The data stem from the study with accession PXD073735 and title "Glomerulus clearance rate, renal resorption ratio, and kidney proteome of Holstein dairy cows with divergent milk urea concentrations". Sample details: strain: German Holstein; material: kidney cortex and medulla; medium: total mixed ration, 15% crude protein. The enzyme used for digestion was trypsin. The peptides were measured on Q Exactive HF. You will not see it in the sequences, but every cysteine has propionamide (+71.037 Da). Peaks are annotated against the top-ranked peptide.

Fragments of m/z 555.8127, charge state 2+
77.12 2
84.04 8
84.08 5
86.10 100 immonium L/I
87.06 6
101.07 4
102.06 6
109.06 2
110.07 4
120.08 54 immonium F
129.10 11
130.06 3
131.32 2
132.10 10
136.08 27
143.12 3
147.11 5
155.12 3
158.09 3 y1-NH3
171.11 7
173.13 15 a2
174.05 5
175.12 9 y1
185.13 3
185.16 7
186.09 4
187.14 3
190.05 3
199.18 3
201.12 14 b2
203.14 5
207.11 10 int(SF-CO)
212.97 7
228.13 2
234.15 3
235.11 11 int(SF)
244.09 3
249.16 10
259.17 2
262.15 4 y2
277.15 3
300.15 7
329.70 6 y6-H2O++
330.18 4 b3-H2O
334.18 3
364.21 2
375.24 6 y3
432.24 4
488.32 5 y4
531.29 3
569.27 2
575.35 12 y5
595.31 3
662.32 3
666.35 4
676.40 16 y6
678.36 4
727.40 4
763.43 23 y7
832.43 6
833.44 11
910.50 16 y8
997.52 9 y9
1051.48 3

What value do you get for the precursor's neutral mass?
The m/z less the proton mass (1.00728), all multiplied by 2, is 1109.611 Da.

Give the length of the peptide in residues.
Length: 10 residues.

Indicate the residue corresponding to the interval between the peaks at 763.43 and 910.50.
Delta = 147.07; match: phenylalanine (F) (residue mass 147.07).

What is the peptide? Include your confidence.
LSFSTSLLSR
Estimated probability: 0.99
Probable co-eluting peptide: YLGLMENLR, charge 2, m/z 554.80; its peaks: 277.15 [b2]; 334.18 [b3]; 531.29 [y4]; 662.32 [y5]; 832.43 [y7]